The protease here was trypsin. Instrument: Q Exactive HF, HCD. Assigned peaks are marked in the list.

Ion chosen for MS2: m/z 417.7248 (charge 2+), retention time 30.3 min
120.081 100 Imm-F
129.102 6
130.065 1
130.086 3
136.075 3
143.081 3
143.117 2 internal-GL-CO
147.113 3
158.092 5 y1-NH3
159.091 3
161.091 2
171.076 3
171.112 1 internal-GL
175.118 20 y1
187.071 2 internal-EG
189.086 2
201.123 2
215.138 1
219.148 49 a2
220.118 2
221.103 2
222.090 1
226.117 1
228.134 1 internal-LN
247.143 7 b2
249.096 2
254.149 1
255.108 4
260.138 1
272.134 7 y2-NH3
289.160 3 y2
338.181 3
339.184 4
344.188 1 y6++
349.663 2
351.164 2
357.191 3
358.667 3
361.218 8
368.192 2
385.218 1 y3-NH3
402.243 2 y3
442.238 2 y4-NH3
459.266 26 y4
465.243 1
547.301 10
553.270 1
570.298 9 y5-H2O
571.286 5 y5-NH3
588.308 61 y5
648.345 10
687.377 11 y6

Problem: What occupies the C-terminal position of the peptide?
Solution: The residue is arginine (R).

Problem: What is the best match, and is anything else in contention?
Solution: FVEGLNR
Conf.: 0.99

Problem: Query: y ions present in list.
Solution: y1, y2, y3, y4, y5 and y6.

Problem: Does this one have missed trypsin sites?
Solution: Missed sites: 0.

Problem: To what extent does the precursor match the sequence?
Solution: Theory gives m/z 417.7271; the error is then -5.4 ppm.

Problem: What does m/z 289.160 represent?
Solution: That peak, m/z 289.160, is y2: the last 2 residues (NR), charge 1+.